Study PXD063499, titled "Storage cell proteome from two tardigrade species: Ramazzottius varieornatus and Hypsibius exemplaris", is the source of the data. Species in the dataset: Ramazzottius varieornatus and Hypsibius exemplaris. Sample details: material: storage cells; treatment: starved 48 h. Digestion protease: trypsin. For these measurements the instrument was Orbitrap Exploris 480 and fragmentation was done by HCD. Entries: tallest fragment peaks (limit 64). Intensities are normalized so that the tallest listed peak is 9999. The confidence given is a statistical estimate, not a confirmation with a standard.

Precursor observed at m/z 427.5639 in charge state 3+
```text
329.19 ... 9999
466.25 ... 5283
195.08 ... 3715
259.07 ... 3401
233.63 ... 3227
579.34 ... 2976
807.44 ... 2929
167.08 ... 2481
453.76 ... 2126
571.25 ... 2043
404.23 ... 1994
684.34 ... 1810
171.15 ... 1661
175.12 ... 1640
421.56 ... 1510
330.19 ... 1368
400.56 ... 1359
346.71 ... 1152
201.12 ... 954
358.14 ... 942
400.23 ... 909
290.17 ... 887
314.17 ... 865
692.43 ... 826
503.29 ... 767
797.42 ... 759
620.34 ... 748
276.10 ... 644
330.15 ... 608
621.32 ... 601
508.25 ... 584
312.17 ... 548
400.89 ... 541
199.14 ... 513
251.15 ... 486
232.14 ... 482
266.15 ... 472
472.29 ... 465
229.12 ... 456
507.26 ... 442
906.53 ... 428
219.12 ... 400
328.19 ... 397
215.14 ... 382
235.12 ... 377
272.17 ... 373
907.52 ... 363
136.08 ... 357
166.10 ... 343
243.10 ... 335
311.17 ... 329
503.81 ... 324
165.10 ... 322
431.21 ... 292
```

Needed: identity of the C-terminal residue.
The residue is arginine (R).

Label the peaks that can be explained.
- 329.19: y3
- 466.25: y4
- 259.07: b2-17
- 233.63: y4^2
- 579.34: y5
- 807.44: y7
- 453.76: y8^2
- 571.25: b5-18
- 404.23: y7^2
- 684.34: b6-18
- 171.15: int. VV-28
- 175.12: y1
- 421.56: precursor-18^3
- 346.71: y6^2
- 201.12: int. DI-28
- 358.14: b3-17
- 290.17: y5^2
- 314.17: int. VVD
- 692.43: y6
- 503.29: y9^2
- 797.42: b7-18
- 276.10: b2
- 312.17: y3-17
- 199.14: int. VV
- 251.15: int. IH
- 232.14: y2
- 229.12: int. DI
- 906.53: y8
- 328.19: int. VDI
- 235.12: int. HP
- 165.10: y3^2

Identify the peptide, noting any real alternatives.
QM[Oxidation]VVDIIHPGR
Assignment confidence: firm

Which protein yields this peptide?
40S ribosomal protein S24 (RvY_08150-1, A0A1D1V9L2, Ramazzottius varieornatus), residues 24 to 34.